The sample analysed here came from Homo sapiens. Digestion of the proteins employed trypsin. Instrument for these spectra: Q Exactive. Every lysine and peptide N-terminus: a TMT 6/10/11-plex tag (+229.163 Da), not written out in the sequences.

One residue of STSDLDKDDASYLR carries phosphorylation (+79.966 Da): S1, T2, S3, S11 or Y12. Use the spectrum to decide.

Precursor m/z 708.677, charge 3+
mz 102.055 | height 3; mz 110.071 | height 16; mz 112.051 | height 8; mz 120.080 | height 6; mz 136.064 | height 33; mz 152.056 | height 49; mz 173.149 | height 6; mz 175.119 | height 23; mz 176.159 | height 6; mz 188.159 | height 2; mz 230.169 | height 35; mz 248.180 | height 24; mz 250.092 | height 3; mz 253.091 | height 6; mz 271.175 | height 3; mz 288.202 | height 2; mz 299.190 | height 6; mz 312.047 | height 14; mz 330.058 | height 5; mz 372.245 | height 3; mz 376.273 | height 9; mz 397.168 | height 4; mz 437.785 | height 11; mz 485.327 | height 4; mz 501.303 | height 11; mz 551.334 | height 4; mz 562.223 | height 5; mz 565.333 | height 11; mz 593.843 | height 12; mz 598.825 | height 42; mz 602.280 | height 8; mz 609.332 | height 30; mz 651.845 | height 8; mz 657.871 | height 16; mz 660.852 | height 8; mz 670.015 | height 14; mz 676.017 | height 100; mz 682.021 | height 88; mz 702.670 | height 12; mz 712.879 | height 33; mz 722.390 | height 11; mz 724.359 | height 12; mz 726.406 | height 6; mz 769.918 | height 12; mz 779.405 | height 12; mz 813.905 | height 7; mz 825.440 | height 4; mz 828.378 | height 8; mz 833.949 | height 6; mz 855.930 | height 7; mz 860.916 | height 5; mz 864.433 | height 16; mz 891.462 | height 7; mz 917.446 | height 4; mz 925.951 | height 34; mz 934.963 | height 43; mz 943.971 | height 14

The modification is located at S1, i.e. S(ph)TSDLDKDDASYLR. When tested against b1 at 397.168 and y13^2 at 864.433, the placement at S1 holds and the placement at T2 does not. Agreement with b1 at 397.168, y12^2 at 813.905 and y13^2 at 864.433 is found for S1 but not for S3. Localization to S1 is in line with y8^2 at 598.825, y5 at 609.332 and y10^2 at 712.879; localization to S11 is not.

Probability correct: 0.95
Ion assignments: precursor-H3PO4^3 676.017; y8^2 598.825; intact tag 230.169; y10^2 712.879; y5 609.332; y1 175.119; y13^2 864.433; y6 724.359; precursor-H2O^3 702.670; b11-H2O^2 828.378; b8-H3PO4^2 651.845; y12^2 813.905; b1 397.168; y2-NH3 271.175; y2 288.202